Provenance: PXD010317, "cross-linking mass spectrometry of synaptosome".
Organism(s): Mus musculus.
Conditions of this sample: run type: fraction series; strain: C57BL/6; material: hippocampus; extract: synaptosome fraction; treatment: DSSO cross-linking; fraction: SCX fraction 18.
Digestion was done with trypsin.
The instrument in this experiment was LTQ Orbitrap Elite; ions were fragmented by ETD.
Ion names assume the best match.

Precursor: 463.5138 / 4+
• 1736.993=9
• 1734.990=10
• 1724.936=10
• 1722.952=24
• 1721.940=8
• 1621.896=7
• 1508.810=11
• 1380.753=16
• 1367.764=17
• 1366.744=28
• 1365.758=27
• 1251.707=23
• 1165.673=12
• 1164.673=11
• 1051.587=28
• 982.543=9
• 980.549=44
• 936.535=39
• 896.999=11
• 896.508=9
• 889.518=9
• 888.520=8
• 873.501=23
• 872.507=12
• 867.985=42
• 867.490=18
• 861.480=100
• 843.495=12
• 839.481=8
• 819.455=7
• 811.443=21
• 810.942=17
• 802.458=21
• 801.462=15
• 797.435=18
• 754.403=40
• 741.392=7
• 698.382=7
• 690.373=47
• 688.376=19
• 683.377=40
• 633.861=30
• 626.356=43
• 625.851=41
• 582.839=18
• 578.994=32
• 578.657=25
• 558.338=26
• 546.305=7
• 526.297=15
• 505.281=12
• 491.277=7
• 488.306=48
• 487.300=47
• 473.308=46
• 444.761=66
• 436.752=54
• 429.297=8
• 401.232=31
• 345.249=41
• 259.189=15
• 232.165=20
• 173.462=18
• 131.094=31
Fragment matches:
888.520 → y8
131.094 → z1 +K
259.189 → z2 +K
487.300 → z4 +DI
688.376 → z6 +SN
801.462 → z7 +L
401.232 → z7^2
436.752 → z8^2 +A
505.281 → z9^2 +H
625.851 → z11^2 +QL
690.373 → z12^2 +E
754.403 → z13^2 +Q
810.942 → z14^2 +L
867.490 → z15^2 +L
578.657 → z15^3
232.165 → c2 +TL
345.249 → c3 +L
473.308 → c4 +Q
843.495 → c7 +EQL
980.549 → c8 +H
1051.587 → c9 +A
526.297 → c9^2
1164.673 → c10 +L
582.839 → c10^2
1251.707 → c11 +S
626.356 → c11^2
1365.758 → c12 +N
683.377 → c12^2
797.435 → c14^2 +DI
1721.940 → c15 +K
861.480 → c15^2
488.306 → z4+H
873.501 → z8+H
1380.753 → z12+H
1508.810 → z13+H
1621.896 → z14+H
578.994 → z15^3 M+1
811.443 → z14^2 M+1
889.518 → y8 M+1
1165.673 → c10 M+1
Sequences that fit:
1) TLLQEQLHALSNDIKK (99%)
Formula: C81H139N23O26
Monoisotopic mass: 1850.0262 Da
Intensity explained: 72%
Backbone bonds with an ion: 13 of 15
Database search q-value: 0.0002
From protein: WD repeat-containing protein 11 (Wdr11, Q8K1X1)
Residues: 884-899
Taxon: Mus musculus
Observed mass: 1850.026 Da